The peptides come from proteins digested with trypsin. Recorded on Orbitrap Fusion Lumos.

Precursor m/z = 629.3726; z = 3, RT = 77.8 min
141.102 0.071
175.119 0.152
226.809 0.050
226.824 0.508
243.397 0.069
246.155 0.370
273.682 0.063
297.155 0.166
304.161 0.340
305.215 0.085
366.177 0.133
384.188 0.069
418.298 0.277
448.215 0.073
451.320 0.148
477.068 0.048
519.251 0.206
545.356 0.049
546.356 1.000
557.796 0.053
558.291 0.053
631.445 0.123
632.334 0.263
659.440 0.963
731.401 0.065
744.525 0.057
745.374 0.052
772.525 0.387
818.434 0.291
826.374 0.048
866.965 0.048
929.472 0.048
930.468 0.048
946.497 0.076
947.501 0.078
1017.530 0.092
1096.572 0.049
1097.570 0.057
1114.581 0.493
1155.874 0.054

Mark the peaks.
175.119 y1
246.155 y2
448.215 y4
519.251 y5
632.334 y6
731.401 y7
818.434 y8
946.497 y9
1017.530 y10
1114.581 y11
557.796 y11^2
418.298 b1
546.356 b2
659.440 b3
772.525 b4
929.472 y9-NH3
1096.572 y11-H2O
631.445 a3
744.525 a4
297.155 internal PAQ
384.188 internal PAQS
305.215 tag ion
930.468 y9-NH3 13C
947.501 y9 13C
1097.570 y11-H2O 13C

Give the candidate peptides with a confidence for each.
  (+304.21)-LQIIPAQSVIASDAR (firm, 99%)